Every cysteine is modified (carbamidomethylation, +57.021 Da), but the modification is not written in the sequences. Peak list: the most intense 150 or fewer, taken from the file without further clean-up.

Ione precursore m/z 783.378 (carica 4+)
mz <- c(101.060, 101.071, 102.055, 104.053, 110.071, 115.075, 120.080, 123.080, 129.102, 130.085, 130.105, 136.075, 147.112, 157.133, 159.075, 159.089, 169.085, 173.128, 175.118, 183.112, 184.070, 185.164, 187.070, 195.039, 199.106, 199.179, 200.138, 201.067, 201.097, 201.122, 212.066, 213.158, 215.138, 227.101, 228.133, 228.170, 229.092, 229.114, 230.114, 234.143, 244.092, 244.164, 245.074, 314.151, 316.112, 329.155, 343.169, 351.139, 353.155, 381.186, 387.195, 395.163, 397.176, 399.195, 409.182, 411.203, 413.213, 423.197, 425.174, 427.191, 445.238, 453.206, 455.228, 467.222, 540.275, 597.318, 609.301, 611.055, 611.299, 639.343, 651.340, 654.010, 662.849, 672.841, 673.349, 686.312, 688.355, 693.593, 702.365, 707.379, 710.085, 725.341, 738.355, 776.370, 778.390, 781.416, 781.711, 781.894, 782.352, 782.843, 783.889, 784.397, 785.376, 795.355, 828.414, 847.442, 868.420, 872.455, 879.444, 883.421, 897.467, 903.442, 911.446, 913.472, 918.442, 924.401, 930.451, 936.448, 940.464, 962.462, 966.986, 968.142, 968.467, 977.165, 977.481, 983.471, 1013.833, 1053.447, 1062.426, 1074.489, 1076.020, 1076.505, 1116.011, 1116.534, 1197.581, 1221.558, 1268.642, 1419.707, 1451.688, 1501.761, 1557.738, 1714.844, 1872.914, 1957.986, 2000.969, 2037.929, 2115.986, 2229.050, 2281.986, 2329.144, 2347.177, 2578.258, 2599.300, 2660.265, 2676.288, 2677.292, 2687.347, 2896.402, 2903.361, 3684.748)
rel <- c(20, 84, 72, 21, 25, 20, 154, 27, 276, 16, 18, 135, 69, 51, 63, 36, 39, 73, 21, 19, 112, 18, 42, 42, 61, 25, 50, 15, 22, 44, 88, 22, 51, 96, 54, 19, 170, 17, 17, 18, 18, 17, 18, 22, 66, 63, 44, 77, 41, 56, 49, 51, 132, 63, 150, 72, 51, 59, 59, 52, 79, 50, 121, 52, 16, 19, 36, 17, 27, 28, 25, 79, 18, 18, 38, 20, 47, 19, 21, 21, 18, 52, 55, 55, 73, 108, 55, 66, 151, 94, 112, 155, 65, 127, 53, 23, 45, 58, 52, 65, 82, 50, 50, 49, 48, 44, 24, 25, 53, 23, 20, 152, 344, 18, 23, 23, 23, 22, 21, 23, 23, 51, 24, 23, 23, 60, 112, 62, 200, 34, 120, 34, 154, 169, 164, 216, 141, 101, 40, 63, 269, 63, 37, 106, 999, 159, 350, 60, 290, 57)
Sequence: NNPEPWNKLGPNEQYKFYSVNVDYSK
Certainty: high, 90%
PTMs: none | Chemical formula: C143H204N36O44 | Calculated monoisotopic mass: 3129.4832 Da | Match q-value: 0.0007 | Species: Mus musculus | Observed mass: 3129.483 Da | Order taken from the database: P3-E4, P5-K8, G10-K16, S19-V20, V22-D23
Matched peaks: 101.071 immonium Q | 102.055 immonium E | 120.080 immonium F | 129.102 y1-H2O | 130.085 y1-NH3 | 130.105 y1-H2O iso1 | 136.075 immonium Y | 147.112 y1 | 159.089 immonium W | 199.106 y3++ | 201.097 a2 | 212.066 b2-NH3 | 229.092 b2 | 234.143 y2 | 611.299 y5 | 725.341 y6 | 911.446 y8 | 968.142 y24+++ | 1074.489 y9 | 1076.020 y18++ | 1076.505 b9-NH3 | 1221.558 y10 | 1451.688 y24++ | 2037.929 y17 | 2676.288 y22 | 2677.292 y22 iso1

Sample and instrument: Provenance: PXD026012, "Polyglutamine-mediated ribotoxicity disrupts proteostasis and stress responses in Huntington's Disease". The study covers Homo sapiens and Mus musculus. Sample details: method: HCD, Orbitrap MS/MS peak list (MaxQuant). Protein digestion was performed with trypsin. The peak lists were processed by MaxQuant, which moves fragments of known charge to their 1+ m/z.